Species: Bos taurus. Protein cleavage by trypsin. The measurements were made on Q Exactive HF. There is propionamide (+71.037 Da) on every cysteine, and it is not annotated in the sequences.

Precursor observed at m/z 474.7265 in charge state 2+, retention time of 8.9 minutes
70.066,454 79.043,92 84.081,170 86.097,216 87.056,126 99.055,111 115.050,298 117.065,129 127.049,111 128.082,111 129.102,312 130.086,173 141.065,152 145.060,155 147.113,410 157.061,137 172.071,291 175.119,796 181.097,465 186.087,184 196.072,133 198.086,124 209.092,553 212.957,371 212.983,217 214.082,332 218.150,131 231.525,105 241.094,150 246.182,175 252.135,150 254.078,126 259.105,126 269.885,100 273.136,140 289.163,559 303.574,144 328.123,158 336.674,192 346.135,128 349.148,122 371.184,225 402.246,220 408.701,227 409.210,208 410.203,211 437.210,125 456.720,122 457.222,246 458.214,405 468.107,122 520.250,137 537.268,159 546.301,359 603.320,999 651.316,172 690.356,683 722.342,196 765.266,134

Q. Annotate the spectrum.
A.
| m/z | ion |
|---|---|
| 175.119 | y1+ |
| 289.163 | y2+ |
| 603.320 | y5+ |
| 690.356 | y6+ |
| 172.071 | b2+ |
| 259.105 | b3+ |
| 346.135 | b4+ |
| 336.674 | y6-H2O++ |
| 408.701 | y8-H2O++ |
| 241.094 | b3-H2O+ |
| 328.123 | b4-H2O+ |
| 87.056 | a1+ |
| 86.097 | Imm-L/I |

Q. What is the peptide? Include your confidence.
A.
#1 NGSSLNSNR (confidence 95%)

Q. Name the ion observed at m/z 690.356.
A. At m/z 690.356: y6+, corresponding to the last 6 residues (SLNSNR), charge 1+.